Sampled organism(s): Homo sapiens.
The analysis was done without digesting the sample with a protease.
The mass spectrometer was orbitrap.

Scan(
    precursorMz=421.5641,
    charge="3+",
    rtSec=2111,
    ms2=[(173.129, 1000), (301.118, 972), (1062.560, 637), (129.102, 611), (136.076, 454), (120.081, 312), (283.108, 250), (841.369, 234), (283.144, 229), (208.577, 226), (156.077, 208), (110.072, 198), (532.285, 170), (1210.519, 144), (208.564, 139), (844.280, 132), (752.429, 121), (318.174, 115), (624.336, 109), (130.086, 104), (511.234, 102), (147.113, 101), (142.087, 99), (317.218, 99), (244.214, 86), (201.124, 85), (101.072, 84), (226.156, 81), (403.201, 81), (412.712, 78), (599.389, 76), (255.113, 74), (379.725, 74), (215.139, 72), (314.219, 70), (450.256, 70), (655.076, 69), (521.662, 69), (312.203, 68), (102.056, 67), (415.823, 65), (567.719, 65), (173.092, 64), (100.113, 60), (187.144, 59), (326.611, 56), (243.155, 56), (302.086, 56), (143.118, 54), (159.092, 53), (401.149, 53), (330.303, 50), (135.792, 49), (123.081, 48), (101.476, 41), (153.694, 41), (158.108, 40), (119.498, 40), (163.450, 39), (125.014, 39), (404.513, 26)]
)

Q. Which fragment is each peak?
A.
mz,ion
147.113,y1
624.336,y5
752.429,y6
450.256,y7^2+
1062.560,y8
201.124,b2
129.102,y1-H2O
130.086,y1-NH3
173.129,a2
102.056,E immonium
120.081,F immonium
136.076,Y immonium

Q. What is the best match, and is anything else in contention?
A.
1. TVYFKEGKYK (prob. 99%)

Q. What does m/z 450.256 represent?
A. At m/z 450.256: y7^2+, corresponding to the last 7 residues (FKEGKYK), charge 2+.

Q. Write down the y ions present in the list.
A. y1, y5, y6, y7 and y8.

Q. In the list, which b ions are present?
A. b2.

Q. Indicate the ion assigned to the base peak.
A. m/z 173.129 is identified as a2, representing the first 2 residues (TV), charge 1+, minus CO.